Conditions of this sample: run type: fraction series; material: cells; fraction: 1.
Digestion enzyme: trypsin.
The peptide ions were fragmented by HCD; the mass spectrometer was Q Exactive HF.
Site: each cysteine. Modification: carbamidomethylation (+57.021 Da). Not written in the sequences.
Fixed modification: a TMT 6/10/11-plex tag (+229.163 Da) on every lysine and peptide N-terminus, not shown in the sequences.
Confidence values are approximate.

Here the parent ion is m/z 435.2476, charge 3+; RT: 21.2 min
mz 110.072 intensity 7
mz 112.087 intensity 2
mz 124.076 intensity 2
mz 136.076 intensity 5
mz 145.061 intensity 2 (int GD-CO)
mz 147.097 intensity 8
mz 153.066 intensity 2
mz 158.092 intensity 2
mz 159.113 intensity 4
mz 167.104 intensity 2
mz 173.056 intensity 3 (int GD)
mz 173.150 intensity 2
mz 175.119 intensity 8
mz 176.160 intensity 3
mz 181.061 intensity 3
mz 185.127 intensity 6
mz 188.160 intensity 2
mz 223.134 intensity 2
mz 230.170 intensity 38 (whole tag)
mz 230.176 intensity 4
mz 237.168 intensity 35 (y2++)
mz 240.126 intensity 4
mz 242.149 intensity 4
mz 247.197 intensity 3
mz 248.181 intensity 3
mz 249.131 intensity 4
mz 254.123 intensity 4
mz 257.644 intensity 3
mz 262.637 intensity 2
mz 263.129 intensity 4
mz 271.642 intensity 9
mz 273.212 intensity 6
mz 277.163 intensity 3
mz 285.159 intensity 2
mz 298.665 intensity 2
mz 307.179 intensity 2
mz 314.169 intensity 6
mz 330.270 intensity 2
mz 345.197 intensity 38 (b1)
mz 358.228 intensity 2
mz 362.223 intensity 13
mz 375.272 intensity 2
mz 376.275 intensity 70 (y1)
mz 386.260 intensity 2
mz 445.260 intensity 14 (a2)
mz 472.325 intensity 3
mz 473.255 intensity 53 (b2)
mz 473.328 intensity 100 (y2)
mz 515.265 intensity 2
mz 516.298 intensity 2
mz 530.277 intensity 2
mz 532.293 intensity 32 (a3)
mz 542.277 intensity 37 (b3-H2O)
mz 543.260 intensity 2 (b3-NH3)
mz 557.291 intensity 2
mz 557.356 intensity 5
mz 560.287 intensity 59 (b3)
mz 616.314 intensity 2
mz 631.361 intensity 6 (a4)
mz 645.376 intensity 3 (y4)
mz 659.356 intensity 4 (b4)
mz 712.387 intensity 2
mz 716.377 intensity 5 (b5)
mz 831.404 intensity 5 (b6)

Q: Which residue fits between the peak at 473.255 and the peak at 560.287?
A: It works out to 87.032, which fits serine (S) (residue mass 87.032).

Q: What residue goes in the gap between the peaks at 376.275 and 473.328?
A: They sit 97.053 apart, and that matches proline (P) (residue mass 97.053).

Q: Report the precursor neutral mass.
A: 1302.721 Da. Working: subtract the proton mass 1.00728 from the m/z, then multiply by 3.

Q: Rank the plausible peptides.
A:
* DQSVGDPK	0.99

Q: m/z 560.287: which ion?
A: At m/z 560.287: b3, corresponding to the first 3 residues (DQS), charge 1+.

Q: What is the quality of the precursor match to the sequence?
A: The calculated value is m/z 435.2468, and the resulting error is +1.9 ppm.

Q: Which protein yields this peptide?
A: Lysosome membrane protein 2 (SCARB2, Q14108), residues 122 to 129.